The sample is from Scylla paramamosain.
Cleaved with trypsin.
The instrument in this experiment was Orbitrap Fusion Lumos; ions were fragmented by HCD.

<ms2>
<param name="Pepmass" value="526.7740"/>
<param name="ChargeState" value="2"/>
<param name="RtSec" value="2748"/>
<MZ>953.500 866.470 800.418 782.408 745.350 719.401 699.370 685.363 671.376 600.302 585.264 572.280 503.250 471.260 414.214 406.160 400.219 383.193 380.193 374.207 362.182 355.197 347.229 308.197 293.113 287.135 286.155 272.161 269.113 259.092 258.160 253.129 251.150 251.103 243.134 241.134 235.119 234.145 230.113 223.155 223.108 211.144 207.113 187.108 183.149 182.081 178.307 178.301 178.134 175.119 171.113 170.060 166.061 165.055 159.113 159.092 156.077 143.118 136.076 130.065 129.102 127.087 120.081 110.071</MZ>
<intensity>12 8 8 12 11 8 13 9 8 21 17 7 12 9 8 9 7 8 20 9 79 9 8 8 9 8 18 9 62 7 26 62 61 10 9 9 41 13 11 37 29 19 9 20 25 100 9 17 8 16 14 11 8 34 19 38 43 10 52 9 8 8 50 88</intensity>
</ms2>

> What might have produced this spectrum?
WVQTGIVSY [0.99]

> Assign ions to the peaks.
136.08: imm Y | 159.09: imm W | 182.08: y1 | 251.10: y2-H2O | 258.16: a2 | 269.11: y2 | 272.16: int. TGI | 286.16: b2 | 287.14: int. QTG | 400.22: int. QTGI | 414.21: b3 | 572.28: b5 | 685.36: b6 | 866.47: y8

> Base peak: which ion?
Peak m/z 182.081 -> y1: the last residue (Y), charge 1+.

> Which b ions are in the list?
b2, b3, b5 and b6.

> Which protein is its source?
Peptidase S1 domain-containing protein (O3P69_014856, A0AAW0TZH5), residues 579 to 587; it is shared, with other genes numbering 1.